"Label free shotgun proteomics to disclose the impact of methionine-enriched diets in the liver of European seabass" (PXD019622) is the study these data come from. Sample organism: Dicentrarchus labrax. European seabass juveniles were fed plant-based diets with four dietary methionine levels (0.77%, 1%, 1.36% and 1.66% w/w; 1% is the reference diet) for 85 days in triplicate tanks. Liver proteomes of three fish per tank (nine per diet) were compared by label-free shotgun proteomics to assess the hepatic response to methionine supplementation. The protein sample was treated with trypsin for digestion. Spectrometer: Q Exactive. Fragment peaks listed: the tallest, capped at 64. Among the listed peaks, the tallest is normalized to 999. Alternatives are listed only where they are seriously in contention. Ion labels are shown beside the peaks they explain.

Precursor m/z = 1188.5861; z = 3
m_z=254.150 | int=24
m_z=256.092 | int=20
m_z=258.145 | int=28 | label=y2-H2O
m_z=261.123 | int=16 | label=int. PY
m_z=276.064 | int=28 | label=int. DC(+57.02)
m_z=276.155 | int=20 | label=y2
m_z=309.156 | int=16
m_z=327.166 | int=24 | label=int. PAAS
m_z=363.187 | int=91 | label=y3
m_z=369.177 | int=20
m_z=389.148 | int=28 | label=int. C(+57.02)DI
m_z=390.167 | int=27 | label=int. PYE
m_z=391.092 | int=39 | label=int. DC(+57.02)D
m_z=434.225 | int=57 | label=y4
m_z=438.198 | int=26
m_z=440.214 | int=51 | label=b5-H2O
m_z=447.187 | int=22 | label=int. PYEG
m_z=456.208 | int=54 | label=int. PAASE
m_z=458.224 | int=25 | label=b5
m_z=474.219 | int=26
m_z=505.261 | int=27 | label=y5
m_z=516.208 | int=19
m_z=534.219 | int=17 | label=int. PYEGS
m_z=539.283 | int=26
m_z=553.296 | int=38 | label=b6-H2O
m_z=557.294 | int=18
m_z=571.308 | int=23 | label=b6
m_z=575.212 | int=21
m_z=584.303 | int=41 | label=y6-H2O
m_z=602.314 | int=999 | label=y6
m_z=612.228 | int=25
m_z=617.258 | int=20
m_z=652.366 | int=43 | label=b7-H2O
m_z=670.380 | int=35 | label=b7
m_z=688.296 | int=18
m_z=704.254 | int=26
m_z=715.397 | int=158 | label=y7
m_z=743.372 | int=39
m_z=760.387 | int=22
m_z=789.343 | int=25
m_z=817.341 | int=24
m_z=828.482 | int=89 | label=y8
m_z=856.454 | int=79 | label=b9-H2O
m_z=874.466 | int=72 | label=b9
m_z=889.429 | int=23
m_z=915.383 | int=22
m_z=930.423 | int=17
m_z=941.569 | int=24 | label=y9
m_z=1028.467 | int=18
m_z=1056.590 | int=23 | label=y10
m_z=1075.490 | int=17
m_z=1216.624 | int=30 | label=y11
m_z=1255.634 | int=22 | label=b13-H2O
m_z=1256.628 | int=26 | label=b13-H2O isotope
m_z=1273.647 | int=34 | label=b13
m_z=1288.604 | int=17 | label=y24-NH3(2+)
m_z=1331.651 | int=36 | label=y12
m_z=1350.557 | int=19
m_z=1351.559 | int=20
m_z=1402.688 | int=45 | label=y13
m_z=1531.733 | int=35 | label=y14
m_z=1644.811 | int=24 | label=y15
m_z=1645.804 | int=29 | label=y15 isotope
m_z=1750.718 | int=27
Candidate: LAN(+0.98)GTIVGFPNSTPYEGSILEADC(+57.02)DILIPAASEK, high
Modifications: deamidation on N3 and carbamidomethylation on C24 | Theoretical neutral mass: 3562.7389 Da | Cleavages seen: 19 of 33 | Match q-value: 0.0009 | Protein match: Glutamate dehydrogenase 1, mitochondrial (LOC127361278, A0A8P4K0K0) | Organism: Dicentrarchus labrax